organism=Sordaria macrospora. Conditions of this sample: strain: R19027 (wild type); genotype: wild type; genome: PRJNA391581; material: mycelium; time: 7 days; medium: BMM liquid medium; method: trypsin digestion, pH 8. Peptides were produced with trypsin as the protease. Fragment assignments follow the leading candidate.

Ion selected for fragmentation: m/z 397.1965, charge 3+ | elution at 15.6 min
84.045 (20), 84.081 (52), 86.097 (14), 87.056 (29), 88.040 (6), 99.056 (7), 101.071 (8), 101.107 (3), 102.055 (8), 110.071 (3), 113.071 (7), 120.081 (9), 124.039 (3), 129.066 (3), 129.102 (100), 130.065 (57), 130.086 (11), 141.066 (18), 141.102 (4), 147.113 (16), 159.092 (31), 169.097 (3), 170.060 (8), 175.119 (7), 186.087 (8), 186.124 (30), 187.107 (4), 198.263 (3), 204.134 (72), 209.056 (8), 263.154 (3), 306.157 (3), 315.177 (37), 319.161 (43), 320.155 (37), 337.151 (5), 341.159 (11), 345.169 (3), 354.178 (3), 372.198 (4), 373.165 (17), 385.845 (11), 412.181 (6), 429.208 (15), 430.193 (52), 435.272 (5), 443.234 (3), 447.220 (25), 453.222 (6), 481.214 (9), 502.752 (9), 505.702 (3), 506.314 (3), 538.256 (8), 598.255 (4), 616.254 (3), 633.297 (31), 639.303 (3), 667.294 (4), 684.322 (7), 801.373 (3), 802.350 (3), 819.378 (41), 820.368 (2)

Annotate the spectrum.
y1 +K (147.113); y2 +G (204.134); y3 +D (319.161); y4 +Q (447.220); y5 +W (633.297); y6 +W (819.378); y8++ +GK (502.752); b2 +NA (186.087); y1-H2O (129.102); y1-NH3 (130.086); y2-H2O (186.124); y2-NH3 (187.107); y4-H2O (429.208); y4-NH3 (430.193); y6-H2O (801.373); y6-NH3 (802.350); b4-NH3 (354.178); a1 (87.056); internal AG (129.066); internal WW-CO (345.169); internal WW (373.165); internal WWQD (616.254); Imm-Q-NH3 (84.045); Imm-K-NH3 (84.081); Imm-D (88.040); Imm-Q (101.071); Imm-K (101.107); Imm-W (159.092)

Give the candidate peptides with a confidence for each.
  NAGKWWQDGK [0.99]

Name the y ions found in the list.
y1, y2, y3, y4, y5, y6 and y8.

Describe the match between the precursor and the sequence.
Error in ppm: +0.1 (calculated m/z 397.1965).

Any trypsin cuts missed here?
Missed sites: 1, after K4.